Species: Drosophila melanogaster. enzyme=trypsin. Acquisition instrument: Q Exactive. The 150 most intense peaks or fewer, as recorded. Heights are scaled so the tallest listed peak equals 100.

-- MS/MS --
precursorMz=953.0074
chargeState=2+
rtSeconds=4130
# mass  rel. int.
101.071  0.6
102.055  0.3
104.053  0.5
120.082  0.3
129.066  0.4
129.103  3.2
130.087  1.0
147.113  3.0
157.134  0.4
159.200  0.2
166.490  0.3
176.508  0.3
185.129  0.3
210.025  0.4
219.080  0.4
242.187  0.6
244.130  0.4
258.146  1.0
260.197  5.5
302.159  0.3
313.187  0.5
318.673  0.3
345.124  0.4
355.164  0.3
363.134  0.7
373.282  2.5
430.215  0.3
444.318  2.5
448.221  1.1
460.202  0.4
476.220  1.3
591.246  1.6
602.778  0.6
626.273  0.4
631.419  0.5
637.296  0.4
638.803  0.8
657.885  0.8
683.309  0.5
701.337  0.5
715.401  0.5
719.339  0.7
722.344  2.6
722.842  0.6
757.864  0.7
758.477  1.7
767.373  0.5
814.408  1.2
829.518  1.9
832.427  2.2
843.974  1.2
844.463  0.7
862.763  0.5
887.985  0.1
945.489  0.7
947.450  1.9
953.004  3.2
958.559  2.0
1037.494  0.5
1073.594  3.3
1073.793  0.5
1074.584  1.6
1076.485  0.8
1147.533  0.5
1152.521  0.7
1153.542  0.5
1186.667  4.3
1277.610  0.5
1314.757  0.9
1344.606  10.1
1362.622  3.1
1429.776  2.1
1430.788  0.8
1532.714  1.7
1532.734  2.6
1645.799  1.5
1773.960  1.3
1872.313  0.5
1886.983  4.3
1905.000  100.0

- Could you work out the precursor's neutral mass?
  1904.000 Da, i.e. (m/z − 1.00728) × 2.

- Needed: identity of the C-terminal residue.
  K, lysine.

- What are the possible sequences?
  MSSGLDKLDEAGASVAILK
Estimated probability: 0.99

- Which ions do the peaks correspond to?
  * 102.06 = Imm-E
* 104.05 = Imm-M
* 129.10 = y1-H2O
* 130.09 = y1-NH3
* 147.11 = y1
* 219.08 = b2
* 242.19 = y2-H2O
* 258.15 = int. SGL
* 260.20 = y2
* 345.12 = b4-H2O
* 363.13 = b4
* 373.28 = y3
* 444.32 = y4
* 448.22 = a5
* 476.22 = b5
* 591.25 = b6
* 602.78 = b12^2
* 657.89 = y13^2
* 701.34 = b7-H2O
* 715.40 = y14^2
* 719.34 = b7
* 722.34 = b15-H2O^2
* 722.84 = b15-H2O^2 iso1
* 757.86 = b16-H2O^2
* 758.48 = y8
* 814.41 = b8-H2O
* 829.52 = y9
* 832.43 = b8
* 843.97 = y17^2
* 947.45 = b9
* 953.00 = p^2
* 958.56 = y10
* 1073.59 = y11
* 1076.49 = b10
* 1147.53 = b11
* 1186.67 = y12
* 1314.76 = y13
* 1344.61 = b14-H2O
* 1362.62 = b14
* 1429.78 = y14
* 1430.79 = y14 iso1
* 1532.73 = b16
* 1645.80 = b17
* 1773.96 = y18
* 1905.00 = p

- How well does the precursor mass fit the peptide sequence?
  By calculation the m/z is 953.0035, which means an error of +4.1 ppm.

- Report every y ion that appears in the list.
  y1, y2, y3, y4, y8, y9, y10, y11, y12, y13, y14, y17 and y18.

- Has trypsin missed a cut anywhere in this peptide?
  1 altogether: after K7.